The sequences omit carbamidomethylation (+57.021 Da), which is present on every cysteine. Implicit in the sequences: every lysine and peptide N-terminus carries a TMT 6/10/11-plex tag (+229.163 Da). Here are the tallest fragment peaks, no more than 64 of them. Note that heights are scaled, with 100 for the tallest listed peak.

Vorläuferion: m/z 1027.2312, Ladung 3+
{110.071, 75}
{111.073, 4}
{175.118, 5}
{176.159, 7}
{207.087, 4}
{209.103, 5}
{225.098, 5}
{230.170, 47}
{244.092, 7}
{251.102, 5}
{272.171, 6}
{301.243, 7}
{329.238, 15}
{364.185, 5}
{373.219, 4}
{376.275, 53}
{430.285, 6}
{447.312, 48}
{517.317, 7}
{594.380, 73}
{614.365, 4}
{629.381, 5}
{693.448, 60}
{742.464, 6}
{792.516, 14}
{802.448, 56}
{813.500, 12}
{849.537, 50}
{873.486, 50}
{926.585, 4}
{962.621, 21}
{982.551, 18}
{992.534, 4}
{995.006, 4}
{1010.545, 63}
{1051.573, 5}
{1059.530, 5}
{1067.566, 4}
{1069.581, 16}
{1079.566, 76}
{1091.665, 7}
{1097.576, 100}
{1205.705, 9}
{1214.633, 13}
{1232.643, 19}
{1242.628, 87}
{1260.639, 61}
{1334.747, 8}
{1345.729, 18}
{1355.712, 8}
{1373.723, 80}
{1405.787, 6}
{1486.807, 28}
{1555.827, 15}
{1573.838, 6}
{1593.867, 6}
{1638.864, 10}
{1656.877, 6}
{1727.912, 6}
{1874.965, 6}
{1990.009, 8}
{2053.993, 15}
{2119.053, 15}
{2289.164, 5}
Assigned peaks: imm(H) at 110.071 | imm(H) 13C at 111.073 | internal HS-H2O at 207.087 | internal AH at 209.103 | internal HS at 225.098 | intact tag at 230.170 | internal EN at 244.092 | internal SY at 251.102 | a1 at 301.243 | b1 at 329.238 | internal SYL at 364.185 | y1 at 376.275 | b2 at 430.285 | y2 at 447.312 | b3 at 517.317 | y3 at 594.380 | y4 at 693.448 | y5 at 792.516 | b6 at 802.448 | y6 at 849.537 | b7 at 873.486 | y7 at 962.621 | a8 at 982.551 | b8-H2O at 992.534 | b17^2 at 995.006 | b8 at 1010.545 | b18^2 at 1059.530 | a9 at 1069.581 | b9-H2O at 1079.566 | y8 at 1091.665 | b9 at 1097.576 | y9 at 1205.705 | a10 at 1232.643 | b10-H2O at 1242.628 | b10 at 1260.639 | y10 at 1334.747 | a11 at 1345.729 | b11-H2O at 1355.712 | b11 at 1373.723 | y11 at 1405.787 | b12 at 1486.807 | b13-H2O at 1555.827 | b13 at 1573.838 | y13 at 1593.867 | b14-H2O at 1656.877 | b15-H2O at 1727.912 | b16 at 1874.965
First choice: VTSLGDAHSYLLSTAENELGVVFAK
Estimated confidence: very strong, 99%
Modified residues: only the fixed ones
Theoretical neutral mass: 3078.6643 Da
Matched intensity: 91%
Cleavages seen: 22 of 24
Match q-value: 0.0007
Protein match: Exosome complex component CSL4 (NEMVEDRAFT_v1g238196, A7RH11)
Residues: 129-153
Neutral mass: 3078.672 Da

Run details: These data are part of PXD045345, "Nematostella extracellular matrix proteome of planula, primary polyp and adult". The sample analysed here came from Nematostella vectensis. Sample details: material: decellularized mesoglea (extracellular matrix). Cleaved with trypsin. For these measurements the instrument was Q Exactive.